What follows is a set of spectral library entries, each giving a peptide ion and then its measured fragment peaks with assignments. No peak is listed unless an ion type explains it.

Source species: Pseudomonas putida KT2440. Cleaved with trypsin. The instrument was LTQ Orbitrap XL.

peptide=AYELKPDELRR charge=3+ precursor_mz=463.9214
136.076 92 imm. Y
175.118 40 y1
207.113 100 a2
222.655 6 y3^2
235.108 28 b2
393.218 37 y6^2
440.242 7 y10^3
457.264 23 y7^2
513.805 65 y8^2
569.321 25 y9-H2O^2
578.327 84 y9^2
P(correct): 99%

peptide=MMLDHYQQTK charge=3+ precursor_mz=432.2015
104.053 100 imm. M
110.071 18 imm. H
129.102 17 y1-H2O
130.086 9 y1-NH3
136.076 2 imm. Y
147.112 14 y1
235.093 13 a2
248.158 5 y2
402.703 22 y6^2
460.217 17 y7^2
516.758 22 y8^2
582.277 27 y9^2
667.341 13 y5
804.388 6 y6
919.434 4 y7
P(correct): 99%

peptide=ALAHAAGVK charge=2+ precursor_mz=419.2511
72.081 54 imm. V
84.081 20 imm. K-NH3
86.097 63 imm. L/I
110.072 36 imm. H
129.102 40 y1-H2O
130.086 24 y1-NH3
147.113 40 y1
157.133 100 a2
185.128 56 b2
209.102 4 AH internal
291.671 48 y6^2
327.190 63 y7^2
374.240 7 y4
383.731 17 y8^2
445.276 26 y5
582.341 20 y6
592.316 6 b7
653.375 55 y7
P(correct): 99%

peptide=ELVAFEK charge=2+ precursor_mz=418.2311
72.081 100 imm. V
86.097 41 imm. L/I
120.081 6 imm. F
129.102 9 y1-H2O
130.086 5 y1-NH3
143.118 3 VA-CO internal
147.112 15 y1
171.113 2 VA internal
215.138 44 a2
219.112 4 AF internal
225.124 6 b2-H2O
258.144 10 y2-H2O
276.155 13 y2
324.190 7 b3-H2O
423.222 23 y3
494.260 50 y4
593.328 23 y5
P(correct): 99%